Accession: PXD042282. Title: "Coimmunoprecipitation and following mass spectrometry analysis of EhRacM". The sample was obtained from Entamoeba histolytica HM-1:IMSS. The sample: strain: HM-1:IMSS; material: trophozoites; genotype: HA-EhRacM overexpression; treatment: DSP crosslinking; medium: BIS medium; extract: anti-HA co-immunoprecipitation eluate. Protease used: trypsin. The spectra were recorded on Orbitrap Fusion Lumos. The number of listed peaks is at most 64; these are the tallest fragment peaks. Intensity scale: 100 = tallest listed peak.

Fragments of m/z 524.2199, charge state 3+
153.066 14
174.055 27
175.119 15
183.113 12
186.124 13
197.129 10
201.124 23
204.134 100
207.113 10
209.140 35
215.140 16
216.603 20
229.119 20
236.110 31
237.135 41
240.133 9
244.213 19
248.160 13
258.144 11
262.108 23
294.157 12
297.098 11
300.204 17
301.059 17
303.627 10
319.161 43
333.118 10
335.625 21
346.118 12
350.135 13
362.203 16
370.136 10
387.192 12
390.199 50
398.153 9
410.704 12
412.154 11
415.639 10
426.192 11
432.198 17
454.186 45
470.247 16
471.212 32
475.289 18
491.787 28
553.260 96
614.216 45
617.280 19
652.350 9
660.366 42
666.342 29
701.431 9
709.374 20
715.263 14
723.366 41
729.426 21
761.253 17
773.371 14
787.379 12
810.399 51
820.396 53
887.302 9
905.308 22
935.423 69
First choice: HVGC(cam)C(cam)M(ox)SGIYADGK (near certain, 99%)
PTMs: carbamidomethylation on C4, carbamidomethylation on C5 and oxidation on M6; Elemental formula: C63H99N19O22S3; Calculated mass: 1569.6374 Da; Precursor error: +0.3 ppm; Backbone bonds with an ion: 11 of 13; Organism: Entamoeba histolytica; Order taken from the database: H1-V2, G13-K14
Peak annotations: 186.124 y2-H2O; 204.134 y2; 209.140 a2; 237.135 b2; 240.133 int. SGI-H2O; 258.144 int. SGI; 294.157 b3; 319.161 y3; 350.135 int. YAD; 390.199 y4; 415.639 b7-H2O^2; 426.192 a4; 454.186 b4; 553.260 y5; 614.216 b5; 666.342 y6; 723.366 y7; 761.253 b6; 810.399 y8; 887.302 b8-H2O; 905.308 b8
Likely also present: IDC(cam)GQLNTK [z=2] - 229.119 b2; 248.160 y2; 362.203 y3; 475.289 y4; 660.366 y6; 820.396 y7; 935.423 y8